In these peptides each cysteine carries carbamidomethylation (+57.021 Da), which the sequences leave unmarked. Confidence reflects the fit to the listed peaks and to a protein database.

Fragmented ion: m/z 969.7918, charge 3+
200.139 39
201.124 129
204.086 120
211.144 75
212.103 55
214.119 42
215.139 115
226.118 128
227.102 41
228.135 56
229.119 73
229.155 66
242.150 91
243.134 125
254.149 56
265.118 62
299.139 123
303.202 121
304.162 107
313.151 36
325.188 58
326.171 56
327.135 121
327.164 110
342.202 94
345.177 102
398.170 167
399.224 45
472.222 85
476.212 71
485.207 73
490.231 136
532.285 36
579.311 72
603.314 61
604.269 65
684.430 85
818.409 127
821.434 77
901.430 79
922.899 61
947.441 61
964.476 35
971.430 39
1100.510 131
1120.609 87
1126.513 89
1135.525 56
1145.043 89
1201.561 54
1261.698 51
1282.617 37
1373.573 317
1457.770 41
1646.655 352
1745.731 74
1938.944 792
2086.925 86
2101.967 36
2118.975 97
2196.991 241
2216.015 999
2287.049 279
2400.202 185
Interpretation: GSVTYIAPPGNYDASDVVLELEFEGVK with a calcium ion in place of two protons (+37.947 Da) (unlocalised) [tentative]
Measured neutral mass: 2906.354 Da
Assignments:
2216.02	y20
1646.66	b16
1373.57	b13
2287.05	y21
490.23	b5-H2O
201.12	internal VT
226.12	b3-H2O
243.13	internal LE
303.20	y3
215.14	internal LE-CO
327.16	b4-H2O
345.18	b4
2118.98	y19
342.20	internal VLE
2086.93	b20
821.43	y7
1745.73	b17
579.31	y5
229.16	y2-NH3
265.12	internal TY
603.31	b6-H2O
1135.53	y21-NH3++
1261.70	y11
532.29	y9++

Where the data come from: The sample was taken from Mus musculus. Recorded for this sample: strain: NOD; material: pancreatic islets. Protein cleavage by trypsin. The instrument used was timsTOF. Note that fragments of known charge are reported as if singly charged.